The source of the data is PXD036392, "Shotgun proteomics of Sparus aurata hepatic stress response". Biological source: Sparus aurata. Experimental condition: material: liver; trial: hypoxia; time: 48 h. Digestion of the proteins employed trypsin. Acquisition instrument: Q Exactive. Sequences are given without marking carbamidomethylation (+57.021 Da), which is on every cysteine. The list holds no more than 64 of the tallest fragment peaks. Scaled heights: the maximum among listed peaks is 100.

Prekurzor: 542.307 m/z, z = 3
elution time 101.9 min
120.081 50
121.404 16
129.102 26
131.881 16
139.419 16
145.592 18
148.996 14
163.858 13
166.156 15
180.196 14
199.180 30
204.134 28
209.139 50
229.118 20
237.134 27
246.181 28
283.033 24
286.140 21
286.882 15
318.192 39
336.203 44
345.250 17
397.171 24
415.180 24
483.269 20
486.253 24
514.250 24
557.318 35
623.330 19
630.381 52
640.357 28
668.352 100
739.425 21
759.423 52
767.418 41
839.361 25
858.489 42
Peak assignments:
mz,ion
246.181,y2
345.250,y3
630.381,y6
759.423,y7
858.489,y8
237.134,b2
336.203,b3
483.269,b4
668.352,b6
767.418,b7
129.102,y1-H2O
318.192,b3-H2O
209.139,a2
640.357,a6
739.425,a7
229.118,int(VE)
286.140,int(VEG)
415.180,int(EGLD)
120.081,imm. F
ID: HVVFGQVVEGLDVVK
Chance of being right: 0.99
Could also be: none in contention
Formula: C75H121N19O21; Monoisotopic mass: 1623.8984 Da; Intensity explained: 65%; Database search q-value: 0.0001; Protein match: Peptidyl-prolyl cis-trans isomerase (LOC115592636, A0A671YKH6); Location: 126-140; Observed mass: 1623.899 Da